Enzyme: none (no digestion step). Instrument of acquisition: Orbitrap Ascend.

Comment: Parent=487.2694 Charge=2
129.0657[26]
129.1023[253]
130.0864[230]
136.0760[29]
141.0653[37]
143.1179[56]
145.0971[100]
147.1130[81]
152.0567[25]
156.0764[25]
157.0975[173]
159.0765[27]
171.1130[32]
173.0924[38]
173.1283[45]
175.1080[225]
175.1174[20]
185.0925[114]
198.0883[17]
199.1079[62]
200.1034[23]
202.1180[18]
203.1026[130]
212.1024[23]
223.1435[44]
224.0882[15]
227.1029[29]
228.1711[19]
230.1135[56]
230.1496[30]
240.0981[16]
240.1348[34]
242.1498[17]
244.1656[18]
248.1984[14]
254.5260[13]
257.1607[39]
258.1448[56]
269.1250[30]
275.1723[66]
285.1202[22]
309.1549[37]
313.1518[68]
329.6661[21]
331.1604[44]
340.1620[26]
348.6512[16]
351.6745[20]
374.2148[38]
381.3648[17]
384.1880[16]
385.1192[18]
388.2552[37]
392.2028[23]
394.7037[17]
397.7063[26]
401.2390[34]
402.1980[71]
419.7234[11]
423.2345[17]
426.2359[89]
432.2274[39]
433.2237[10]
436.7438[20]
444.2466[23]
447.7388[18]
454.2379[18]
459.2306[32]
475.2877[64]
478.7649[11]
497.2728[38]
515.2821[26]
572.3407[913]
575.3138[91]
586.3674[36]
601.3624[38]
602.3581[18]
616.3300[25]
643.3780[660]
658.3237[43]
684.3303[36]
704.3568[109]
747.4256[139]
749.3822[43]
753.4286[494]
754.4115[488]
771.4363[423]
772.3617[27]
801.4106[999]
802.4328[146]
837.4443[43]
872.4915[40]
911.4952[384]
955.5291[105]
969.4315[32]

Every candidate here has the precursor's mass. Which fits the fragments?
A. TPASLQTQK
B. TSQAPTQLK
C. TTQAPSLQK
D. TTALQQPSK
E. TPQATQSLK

Candidate C, TTQAPSLQK. Matched b and y ion counts: 5 for A, 5 for B, 12 for C, 6 for D and 5 for E.

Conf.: 99%
Matched peaks: 129.1023 (y1-H2O); 130.0864 (y1-NH3); 147.1130 (y1); 175.1080 (a2); 185.0925 (b2-H2O); 200.1034 (int. QA); 202.1180 (int. TQ-CO); 203.1026 (b2); 212.1024 (int. TQ-H2O); 230.1135 (int. TQ); 242.1498 (int. LQ); 257.1607 (y2-H2O); 258.1448 (y2-NH3); 275.1723 (y2); 313.1518 (b3-H2O); 331.1604 (b3); 384.1880 (b4-H2O); 388.2552 (y3); 402.1980 (b4); 426.2359 (int. PSLQ); 436.7438 (y8^2+); 475.2877 (y4); 572.3407 (y5); 643.3780 (y6); 753.4286 (y7-H2O); 754.4115 (y7-NH3); 771.4363 (y7); 872.4915 (y8)